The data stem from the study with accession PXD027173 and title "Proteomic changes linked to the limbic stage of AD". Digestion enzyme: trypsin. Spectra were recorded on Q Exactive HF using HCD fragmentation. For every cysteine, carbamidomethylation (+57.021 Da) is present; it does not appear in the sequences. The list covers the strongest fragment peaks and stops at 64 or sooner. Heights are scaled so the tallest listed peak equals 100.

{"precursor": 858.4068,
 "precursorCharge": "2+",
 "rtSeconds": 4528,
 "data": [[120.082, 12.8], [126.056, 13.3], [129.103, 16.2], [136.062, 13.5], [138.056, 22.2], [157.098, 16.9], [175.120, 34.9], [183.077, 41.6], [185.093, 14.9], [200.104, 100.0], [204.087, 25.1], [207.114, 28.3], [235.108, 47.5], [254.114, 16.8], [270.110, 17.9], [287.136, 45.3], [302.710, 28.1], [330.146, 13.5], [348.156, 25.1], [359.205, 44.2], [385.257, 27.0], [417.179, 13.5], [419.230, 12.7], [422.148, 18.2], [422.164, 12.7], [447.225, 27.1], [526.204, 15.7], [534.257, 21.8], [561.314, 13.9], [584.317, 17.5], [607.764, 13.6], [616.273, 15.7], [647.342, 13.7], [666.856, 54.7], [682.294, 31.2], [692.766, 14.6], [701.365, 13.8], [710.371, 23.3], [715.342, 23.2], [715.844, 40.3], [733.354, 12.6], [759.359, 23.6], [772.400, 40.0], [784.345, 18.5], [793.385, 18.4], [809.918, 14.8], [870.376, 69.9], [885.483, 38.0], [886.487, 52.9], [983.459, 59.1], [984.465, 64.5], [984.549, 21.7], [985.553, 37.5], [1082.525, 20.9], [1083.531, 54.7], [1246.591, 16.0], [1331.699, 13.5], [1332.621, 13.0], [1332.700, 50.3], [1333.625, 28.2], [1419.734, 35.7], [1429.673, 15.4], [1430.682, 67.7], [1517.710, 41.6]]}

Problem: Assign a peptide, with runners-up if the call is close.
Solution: AQSPSYVISTGVS[Phospho]PSR
P(correct): 0.98

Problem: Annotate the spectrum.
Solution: 175.12 [y1], 183.08 [b2-NH3], 200.10 [b2], 270.11 [b3-NH3], 287.14 [b3], 330.15 [internal-PSY-H2O], 348.16 [internal-PSY], 359.21 [y3], 447.23 [internal-PSYV], 526.20 [y4], 584.32 [y6-H3PO4], 616.27 [b6-H2O], 647.34 [internal-PSYVIS], 682.29 [y6], 715.34 [y13++], 715.84 [y13++ 13C], 733.35 [b7], 772.40 [y8-H3PO4], 870.38 [y8], 885.48 [y9-H3PO4], 983.46 [y9], 984.47 [y9 13C], 984.55 [y10-H3PO4], 1082.53 [y10], 1331.70 [y13-H3PO4], 1332.62 [y12], 1429.67 [y13]

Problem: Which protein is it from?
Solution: Plakophilin-4 (PKP4, Q99569), residues 219 to 234.

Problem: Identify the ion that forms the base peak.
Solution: m/z 200.104 represents b2, namely the first 2 residues (AQ), charge 1+.

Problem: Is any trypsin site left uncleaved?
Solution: None.